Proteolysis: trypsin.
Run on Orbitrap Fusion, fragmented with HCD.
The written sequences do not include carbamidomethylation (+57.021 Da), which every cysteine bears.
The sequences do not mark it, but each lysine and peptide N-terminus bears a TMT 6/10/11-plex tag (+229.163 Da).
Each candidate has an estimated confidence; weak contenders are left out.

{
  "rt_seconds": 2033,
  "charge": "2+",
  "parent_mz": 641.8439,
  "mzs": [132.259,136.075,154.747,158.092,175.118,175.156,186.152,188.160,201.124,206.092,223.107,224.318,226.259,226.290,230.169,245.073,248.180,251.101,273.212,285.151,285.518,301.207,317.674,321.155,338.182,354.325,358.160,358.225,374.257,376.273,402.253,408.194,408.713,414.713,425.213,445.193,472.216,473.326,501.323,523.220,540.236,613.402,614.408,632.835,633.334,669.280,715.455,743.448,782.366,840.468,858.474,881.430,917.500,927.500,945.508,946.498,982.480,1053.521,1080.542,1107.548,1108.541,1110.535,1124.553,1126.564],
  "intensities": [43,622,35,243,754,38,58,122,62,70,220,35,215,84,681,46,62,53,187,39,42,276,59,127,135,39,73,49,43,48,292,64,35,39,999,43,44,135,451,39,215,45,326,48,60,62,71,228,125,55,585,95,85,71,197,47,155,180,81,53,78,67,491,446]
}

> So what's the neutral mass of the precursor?
A neutral mass of 1281.673 Da follows from (m/z − 1.00728) × 2.

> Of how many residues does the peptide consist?
9 residues.

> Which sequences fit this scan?
1. ATVLEDSYR, 0.99

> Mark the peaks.
175.118 y1 +R, 338.182 y2 +Y, 425.213 y3 +S, 540.236 y4 +D, 669.280 y5 +E, 782.366 y6 +L, 881.430 y7 +V, 982.480 y8 +T, 301.207 b1 +A, 402.253 b2 +T, 501.323 b3 +V, 614.408 b4 +L, 743.448 b5 +E, 858.474 b6 +D, 945.508 b7 +S, 158.092 y1-NH3, 321.155 y2-NH3, 840.468 b6-H2O, 927.500 b7-H2O, 273.212 a1, 374.257 a2, 473.326 a3, 715.455 a5, 632.835 parent-H2O^2, 633.334 parent-NH3^2, 201.124 int TV, 223.107 int SY-CO, 251.101 int SY, 358.160 int LED, 445.193 int LEDS, 136.075 imm Y, 230.169 cleaved tag